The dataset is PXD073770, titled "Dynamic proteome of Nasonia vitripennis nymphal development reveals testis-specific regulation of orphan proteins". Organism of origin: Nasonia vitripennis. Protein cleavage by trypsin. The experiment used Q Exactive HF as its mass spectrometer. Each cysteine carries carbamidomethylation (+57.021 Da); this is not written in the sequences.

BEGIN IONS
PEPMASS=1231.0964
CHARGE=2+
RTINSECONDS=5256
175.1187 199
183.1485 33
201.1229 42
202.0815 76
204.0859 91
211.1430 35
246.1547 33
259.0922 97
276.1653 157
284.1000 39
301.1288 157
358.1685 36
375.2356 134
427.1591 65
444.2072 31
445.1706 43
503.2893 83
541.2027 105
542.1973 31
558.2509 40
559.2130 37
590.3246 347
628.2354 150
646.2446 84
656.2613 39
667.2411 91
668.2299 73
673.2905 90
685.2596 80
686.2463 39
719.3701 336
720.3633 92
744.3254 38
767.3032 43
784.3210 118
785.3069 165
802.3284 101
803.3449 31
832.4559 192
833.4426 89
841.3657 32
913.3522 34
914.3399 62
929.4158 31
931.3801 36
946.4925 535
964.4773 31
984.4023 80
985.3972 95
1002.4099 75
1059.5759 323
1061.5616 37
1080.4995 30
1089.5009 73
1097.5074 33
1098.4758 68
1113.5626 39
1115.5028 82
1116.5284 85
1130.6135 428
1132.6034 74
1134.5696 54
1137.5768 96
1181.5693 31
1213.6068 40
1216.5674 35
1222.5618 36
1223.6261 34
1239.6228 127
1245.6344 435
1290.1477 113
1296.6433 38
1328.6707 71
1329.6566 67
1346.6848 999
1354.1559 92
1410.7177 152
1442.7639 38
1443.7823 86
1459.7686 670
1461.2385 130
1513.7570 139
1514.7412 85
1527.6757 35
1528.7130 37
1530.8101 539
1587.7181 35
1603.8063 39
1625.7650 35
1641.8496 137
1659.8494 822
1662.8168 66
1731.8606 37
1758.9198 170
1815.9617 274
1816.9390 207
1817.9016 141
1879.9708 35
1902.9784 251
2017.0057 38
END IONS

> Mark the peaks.
175.1187 [y1], 201.1229 [internal VT], 202.0815 [internal NS], 259.0922 [b2], 276.1653 [y2], 301.1288 [internal WN], 358.1685 [internal NSGV], 375.2356 [y3], 427.1591 [b3-18], 444.2072 [internal NLES], 445.1706 [b3], 503.2893 [y4], 541.2027 [b4-18], 559.2130 [b4], 590.3246 [y5], 628.2354 [b5-18], 646.2446 [b5], 685.2596 [b6-18], 686.2463 [b6-17], 719.3701 [y6], 784.3210 [b7-18], 785.3069 [b7-17], 802.3284 [b7], 832.4559 [y7], 914.3399 [b8-17], 931.3801 [b8], 946.4925 [y8], 984.4023 [b9-18], 985.3972 [b9-17], 1002.4099 [b9], 1059.5759 [y9], 1098.4758 [b10-17], 1115.5028 [b10], 1130.6135 [y10], 1245.6344 [y11], 1328.6707 [y12-18], 1329.6566 [y12-17], 1346.6848 [y12], 1442.7639 [y13-17], 1459.7686 [y13], 1530.8101 [y14], 1641.8496 [y15-18], 1659.8494 [y15], 1758.9198 [y16], 1815.9617 [y17], 1902.9784 [y18], 2017.0057 [y19]

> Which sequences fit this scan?
EEWNSGVEALTDALNLESQVTR
P(correct): 99%
Runners-up: -

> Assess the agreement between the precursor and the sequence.
The error is +0.6 ppm, given a calculated m/z of 1231.0957.

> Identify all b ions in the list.
b2, b3, b4, b5, b7, b8, b9 and b10.